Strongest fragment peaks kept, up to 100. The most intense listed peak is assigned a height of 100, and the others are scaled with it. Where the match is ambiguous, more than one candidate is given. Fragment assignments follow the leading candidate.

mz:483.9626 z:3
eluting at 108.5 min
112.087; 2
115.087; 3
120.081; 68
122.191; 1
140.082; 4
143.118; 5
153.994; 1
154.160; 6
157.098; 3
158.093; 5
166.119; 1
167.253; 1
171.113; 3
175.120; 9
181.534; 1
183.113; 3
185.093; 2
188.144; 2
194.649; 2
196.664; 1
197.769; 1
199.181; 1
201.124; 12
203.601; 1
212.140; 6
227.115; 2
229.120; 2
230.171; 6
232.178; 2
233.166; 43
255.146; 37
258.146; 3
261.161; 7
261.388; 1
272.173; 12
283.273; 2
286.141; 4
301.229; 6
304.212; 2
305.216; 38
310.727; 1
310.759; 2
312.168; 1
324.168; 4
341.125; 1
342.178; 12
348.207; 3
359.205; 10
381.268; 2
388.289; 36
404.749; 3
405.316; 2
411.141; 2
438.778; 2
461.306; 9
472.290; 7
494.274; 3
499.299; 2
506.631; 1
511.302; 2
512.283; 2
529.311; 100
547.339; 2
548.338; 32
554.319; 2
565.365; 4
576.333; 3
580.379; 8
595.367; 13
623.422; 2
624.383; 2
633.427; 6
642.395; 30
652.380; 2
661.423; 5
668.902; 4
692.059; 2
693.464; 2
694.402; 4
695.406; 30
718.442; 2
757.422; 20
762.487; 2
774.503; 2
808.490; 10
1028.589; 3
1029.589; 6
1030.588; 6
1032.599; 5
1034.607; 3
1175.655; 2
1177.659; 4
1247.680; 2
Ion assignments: y5 529.311; F immonium 120.081; a2 233.166; whole tag 305.216; y2-17 255.146; internal K[+304.2071]D 548.338; internal FK[+304.2071]D 695.406; y6 642.395; y7 757.422; y8(2+) 595.367; y3-17 342.178; y2 272.173; internal LS 201.124; y3 359.205; b4 808.490; y1 175.120; internal FK[+304.2071] 580.379; b2 261.161; y4 472.290; y1-17 158.093; internal K[+304.2071]DI 661.423; internal IG-28 143.118; internal DIG 286.141; y9(2+) 668.902; internal GLS 258.146; internal IG 171.113; internal SP-28 157.098; internal LS-18 183.113; b4(2+) 404.749; y5-18 511.302; internal K[+304.2071]DIG 718.442; b3 693.464; y6-18 624.383; internal SP 185.093; y5-17 512.283; R-17 immonium 112.087; internal DI 229.120
Candidates, best first:
1) LFK[+304.2071]DIGLSPR (99%)
Mods: a TMTpro tag on K3
Molecular formula: C61[13C]7H113N15[15N]2O17
Matched intensity: 75%
Protein: Disco-interacting protein 2 homolog B (Dip2b, Q3UH60)
Protein positions: 1299-1308
Measured neutral mass: 1448.866 Da
Order taken from the database: none

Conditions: The sample was prepared from Mus musculus. Recorded for this sample: strain: Ts65Dn x B6C3F1 offspring; material: cerebral cortex synaptic fraction; extract: Triton-insoluble synaptic fraction. The protease here was trypsin. Instrument used: Orbitrap Fusion.